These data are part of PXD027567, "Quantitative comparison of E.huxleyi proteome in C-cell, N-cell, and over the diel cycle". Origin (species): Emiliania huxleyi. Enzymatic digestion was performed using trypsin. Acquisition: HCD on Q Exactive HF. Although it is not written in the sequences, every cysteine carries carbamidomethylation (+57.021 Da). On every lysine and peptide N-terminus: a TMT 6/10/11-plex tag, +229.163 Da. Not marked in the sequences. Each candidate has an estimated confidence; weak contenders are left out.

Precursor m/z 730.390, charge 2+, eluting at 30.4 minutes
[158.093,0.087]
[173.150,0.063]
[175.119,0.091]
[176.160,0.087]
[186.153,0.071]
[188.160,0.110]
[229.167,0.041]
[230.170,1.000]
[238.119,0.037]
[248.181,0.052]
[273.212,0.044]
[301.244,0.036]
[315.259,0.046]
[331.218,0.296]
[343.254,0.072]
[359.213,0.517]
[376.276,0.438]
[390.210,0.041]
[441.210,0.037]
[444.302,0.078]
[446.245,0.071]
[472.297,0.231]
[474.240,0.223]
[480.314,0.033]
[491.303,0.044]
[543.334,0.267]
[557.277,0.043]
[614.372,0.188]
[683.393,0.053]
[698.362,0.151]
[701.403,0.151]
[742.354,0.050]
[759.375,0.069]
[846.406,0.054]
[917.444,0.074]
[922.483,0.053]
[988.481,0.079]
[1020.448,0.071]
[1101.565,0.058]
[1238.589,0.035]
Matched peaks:
175.119: y1 +R
390.210: y4 +ASG
759.375: y8
846.406: y9 +S
917.444: y10 +A
988.481: y11 +A
1101.565: y12 +L
359.213: b1 +E
472.297: b2 +L
543.334: b3 +A
614.372: b4 +A
701.403: b5 +S
158.093: y1-NH3
742.354: y8-NH3
683.393: b5-H2O
331.218: a1
444.302: a2
441.210: internal PGTNA
230.170: tag ion
Best candidate: ELAASPGTNASGR
How sure: high
Modified residues: only the fixed ones
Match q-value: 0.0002